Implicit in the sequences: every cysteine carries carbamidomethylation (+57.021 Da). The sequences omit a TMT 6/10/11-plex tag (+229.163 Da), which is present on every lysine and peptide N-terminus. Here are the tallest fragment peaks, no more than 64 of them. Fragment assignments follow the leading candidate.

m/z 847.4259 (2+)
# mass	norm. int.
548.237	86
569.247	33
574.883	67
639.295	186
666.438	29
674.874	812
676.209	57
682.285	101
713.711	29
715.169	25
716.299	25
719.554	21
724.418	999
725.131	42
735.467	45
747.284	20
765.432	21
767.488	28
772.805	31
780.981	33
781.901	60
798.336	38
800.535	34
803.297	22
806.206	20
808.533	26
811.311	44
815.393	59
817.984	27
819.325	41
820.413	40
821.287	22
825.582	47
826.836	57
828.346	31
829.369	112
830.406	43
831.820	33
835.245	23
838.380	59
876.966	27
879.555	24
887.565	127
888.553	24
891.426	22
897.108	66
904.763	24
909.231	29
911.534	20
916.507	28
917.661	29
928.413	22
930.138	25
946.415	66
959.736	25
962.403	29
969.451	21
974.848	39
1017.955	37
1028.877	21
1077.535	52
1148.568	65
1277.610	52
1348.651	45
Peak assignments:
mz,ion
946.42,b7-H2O
1077.54,b8
1148.57,b9
1277.61,b10
1348.65,b11
Suggested sequence: ADGYVDNLAEAVDL
Probability: 85%
Modifications: only the fixed ones | Elemental formula: C71[13C]4H117N16[15N]O27 | Backbone bonds with an ion: 4 of 13 | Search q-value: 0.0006

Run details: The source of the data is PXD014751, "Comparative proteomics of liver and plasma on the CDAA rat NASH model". The specimen is from Rattus norvegicus. The sample: strain: Han Wistar (RjHan:WI); time: 12 weeks on diet; diet: CDAA and CSAA animals mixed in one TMT plex. enzyme=trypsin. Precursors were fragmented using CID; instrument: Orbitrap Fusion Lumos.